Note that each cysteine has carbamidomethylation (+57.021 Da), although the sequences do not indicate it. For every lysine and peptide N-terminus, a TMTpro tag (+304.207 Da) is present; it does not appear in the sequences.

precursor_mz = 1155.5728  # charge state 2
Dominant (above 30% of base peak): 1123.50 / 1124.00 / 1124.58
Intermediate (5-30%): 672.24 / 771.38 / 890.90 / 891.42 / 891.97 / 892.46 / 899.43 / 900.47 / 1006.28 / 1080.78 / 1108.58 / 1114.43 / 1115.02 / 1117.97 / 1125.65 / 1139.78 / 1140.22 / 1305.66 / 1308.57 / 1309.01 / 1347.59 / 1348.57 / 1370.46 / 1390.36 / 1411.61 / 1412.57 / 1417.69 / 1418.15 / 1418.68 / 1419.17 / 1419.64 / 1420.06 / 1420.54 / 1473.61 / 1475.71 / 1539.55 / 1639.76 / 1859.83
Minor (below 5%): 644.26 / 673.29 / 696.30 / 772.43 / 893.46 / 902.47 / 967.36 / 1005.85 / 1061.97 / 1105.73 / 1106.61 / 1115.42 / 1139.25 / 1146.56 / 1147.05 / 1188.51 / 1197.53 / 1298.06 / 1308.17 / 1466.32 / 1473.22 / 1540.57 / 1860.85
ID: GYFVQPTVFSNVTDEM(ox)R
Match probability: 90%
Calculated monoisotopic mass: 2309.1323 Da | Error: -0.5 ppm | Matched intensity: 21% | Neutral mass: 2309.131 Da | Residues whose order the peaks leave open: G1-F3, P6-V8, S10-D14, E15-R17
Assignments: 899.43 is b5, 1411.61 is y12, 1412.57 is y12+i, 900.47 is b5+i, 672.24 is b3, 771.38 is b4, 1114.43 is y9, 1859.83 is b14, 1860.85 is b14+i, 1146.56 is parent-18^2, 967.36 is y8, 644.26 is a3, 673.29 is b3+i, 772.43 is b4+i

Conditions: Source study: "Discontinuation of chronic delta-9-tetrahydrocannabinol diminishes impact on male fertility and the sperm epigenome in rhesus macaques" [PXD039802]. The sample was obtained from Macaca mulatta. Conditions of this sample: run type: fraction series; material: seminal fluid; mixed conditions: pre-THC, moderate THC, heavy THC and post-discontinuation samples plus pooled reference. Enzyme used for proteolysis: trypsin. Source instrument: Orbitrap Fusion. Fragments were measured at unit resolution, so match them within 0.5 m/z.